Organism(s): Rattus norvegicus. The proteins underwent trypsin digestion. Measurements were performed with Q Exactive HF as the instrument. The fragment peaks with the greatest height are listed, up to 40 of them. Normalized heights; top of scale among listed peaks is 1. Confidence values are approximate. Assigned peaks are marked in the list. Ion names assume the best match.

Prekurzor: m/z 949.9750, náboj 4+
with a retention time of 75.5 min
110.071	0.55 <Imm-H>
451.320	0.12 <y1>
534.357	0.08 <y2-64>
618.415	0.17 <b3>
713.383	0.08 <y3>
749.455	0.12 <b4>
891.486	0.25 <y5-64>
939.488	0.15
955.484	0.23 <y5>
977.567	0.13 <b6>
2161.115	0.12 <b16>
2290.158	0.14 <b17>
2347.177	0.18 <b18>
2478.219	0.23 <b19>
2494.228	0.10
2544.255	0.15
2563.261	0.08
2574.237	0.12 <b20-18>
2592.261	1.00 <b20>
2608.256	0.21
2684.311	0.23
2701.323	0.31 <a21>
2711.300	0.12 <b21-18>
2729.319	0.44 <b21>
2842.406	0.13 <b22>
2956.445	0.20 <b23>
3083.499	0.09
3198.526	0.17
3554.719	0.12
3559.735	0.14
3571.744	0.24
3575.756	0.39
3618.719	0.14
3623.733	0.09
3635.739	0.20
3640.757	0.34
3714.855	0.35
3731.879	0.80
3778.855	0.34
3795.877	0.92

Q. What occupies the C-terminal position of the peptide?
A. The residue is lysine (K).

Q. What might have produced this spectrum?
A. (tmtpro)-TLVMLDEQGEQLDRVEEGMNHINQDM(ox)K(tmtpro), confident, 98%

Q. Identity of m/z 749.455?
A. The ion observed at m/z 749.455 is b4. It represents the first 4 residues (TLVM), charge 1+.